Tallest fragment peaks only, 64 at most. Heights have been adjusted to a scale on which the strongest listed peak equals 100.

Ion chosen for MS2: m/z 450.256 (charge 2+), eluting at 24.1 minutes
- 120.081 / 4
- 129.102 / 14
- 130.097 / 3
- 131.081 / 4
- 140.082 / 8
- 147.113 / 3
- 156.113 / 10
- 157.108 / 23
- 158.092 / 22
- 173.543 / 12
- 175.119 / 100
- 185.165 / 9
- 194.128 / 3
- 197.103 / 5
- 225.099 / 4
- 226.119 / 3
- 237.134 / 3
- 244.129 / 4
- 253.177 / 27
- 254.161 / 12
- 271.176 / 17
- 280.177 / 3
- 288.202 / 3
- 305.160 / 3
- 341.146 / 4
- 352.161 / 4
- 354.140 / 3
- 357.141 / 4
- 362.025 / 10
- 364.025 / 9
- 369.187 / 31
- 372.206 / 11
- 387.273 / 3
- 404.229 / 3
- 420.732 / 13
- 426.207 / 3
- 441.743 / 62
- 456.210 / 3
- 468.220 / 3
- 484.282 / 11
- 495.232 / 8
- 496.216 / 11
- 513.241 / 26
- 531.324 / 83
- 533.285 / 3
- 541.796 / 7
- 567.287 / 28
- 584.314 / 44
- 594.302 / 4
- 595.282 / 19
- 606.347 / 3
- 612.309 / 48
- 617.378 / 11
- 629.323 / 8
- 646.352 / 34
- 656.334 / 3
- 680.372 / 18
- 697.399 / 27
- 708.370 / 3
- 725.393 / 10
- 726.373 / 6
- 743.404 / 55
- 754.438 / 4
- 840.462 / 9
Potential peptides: {"RPDGSVIR": "65%", "RPDGSIVR": "10%"}
The peaks leave doubt about the order of one residue pair.
Matched peaks under the best match: y1-H2O+ = 157.108, y1-NH3+ = 158.092, y1+ = 175.119, internal GSV-H2O = 226.119, b2-NH3+ = 237.134, internal GSV = 244.129, b2+ = 254.161, y2-NH3+ = 271.176, y2+ = 288.202, b3-NH3+ = 352.161, internal PDGS = 357.141, b3+ = 369.187, y7++ = 372.206, y3+ = 387.273, b4+ = 426.207, precursor-NH3++ = 441.743, internal PDGSV = 456.210, b5-H2O+ = 495.232, b5-NH3+ = 496.216, b5+ = 513.241, y5+ = 531.324, a6+ = 584.314, b6-H2O+ = 594.302, b6-NH3+ = 595.282, b6+ = 612.309, y6-NH3+ = 629.323, y6+ = 646.352, a7+ = 697.399, b7-NH3+ = 708.370, b7+ = 725.393, y7-NH3+ = 726.373, y7+ = 743.404

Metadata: Proteolysis was carried out with trypsin. Instrument of acquisition: Orbitrap Fusion.